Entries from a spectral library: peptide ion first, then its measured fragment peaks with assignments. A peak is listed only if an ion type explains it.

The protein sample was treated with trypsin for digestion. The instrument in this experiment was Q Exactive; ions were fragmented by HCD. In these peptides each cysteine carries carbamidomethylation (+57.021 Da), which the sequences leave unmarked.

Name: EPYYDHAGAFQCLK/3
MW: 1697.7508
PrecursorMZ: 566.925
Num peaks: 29
120.081 296 immonium F
129.102 166 y1-H2O
130.086 104 y1-NH3
133.043 61 immonium C(cam)
136.076 999 immonium Y
147.113 132 y1
181.108 20 int(HA-CO)
199.108 12 a2
209.092 261 b2-H2O
209.103 54 int(HA)
225.099 46 int(DH-CO)
253.093 130 int(DH)
260.197 36 y2
276.135 32 int(FQ)
289.096 11 int(QC)
324.131 35 int(DHA)
416.157 50 int(YDH)
420.228 69 y3
516.259 12 y9^2
530.277 11 y4-H2O
531.261 37 y4-NH3
548.288 12 y4
655.302 11 y11^2
695.351 10 y5
766.392 24 y6
823.413 69 y7
894.449 58 y8
915.363 18 b8-H2O
986.407 10 b9-H2O
How sure: 99%

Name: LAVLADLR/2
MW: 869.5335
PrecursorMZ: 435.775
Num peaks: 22
72.082 482 immonium V
86.097 999 immonium L/I
88.040 17 immonium D
112.087 11 immonium R-NH3
143.118 56 int(AV-CO)
157.134 318 a2
158.093 29 y1-NH3
171.113 43 int(AV)
175.119 103 y1
185.129 376 b2
185.165 172 int(VL-CO)
213.160 56 int(VL)
271.177 29 y2-NH3
284.197 49 b3
288.203 416 y2
294.180 13 y5^2
300.155 23 int(LAD)
403.230 22 y3
474.268 72 y4
587.352 86 y5
686.421 40 y6
757.455 15 y7
How sure: 99%

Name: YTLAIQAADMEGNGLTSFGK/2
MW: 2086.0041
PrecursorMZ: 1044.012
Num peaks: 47
147.113 120 y1
157.134 135 int(LA-CO)
185.129 242 int(LA)
186.124 146 y2-H2O
187.144 125 int(TL-CO)
197.128 101 int(TL-H2O)
200.103 102 int(QA)
204.134 350 y2
207.113 112 int(SF-CO)
215.139 243 int(TL)
235.108 121 int(SF)
237.123 190 a2
242.150 167 int(IQ)
247.108 588 b2-H2O
265.118 345 b2
268.166 109 int(TLA-H2O)
271.139 57 int(QAA)
286.176 417 int(TLA)
298.212 62 int(LAI)
313.187 190 int(AIQ)
318.145 96 int(TSF-H2O)
336.155 88 int(TSF)
351.203 252 y3
360.192 999 b3-H2O
378.202 325 b3
384.225 73 int(AIQA)
386.206 59 int(NGLT)
399.260 90 int(TLAI)
421.245 191 a4
431.229 194 b4-H2O
438.235 332 y4
449.240 507 b4
534.329 74 a5
539.283 413 y5
544.314 101 b5-H2O
562.323 65 b5
709.388 205 y7
823.429 84 y8
880.453 285 y9
1009.494 122 y10
1140.536 159 y11
1255.565 153 y12
1326.602 205 y13
1397.639 188 y14
1508.673 152 y15-NH3
1525.697 80 y15
1638.780 58 y16
How sure: 99%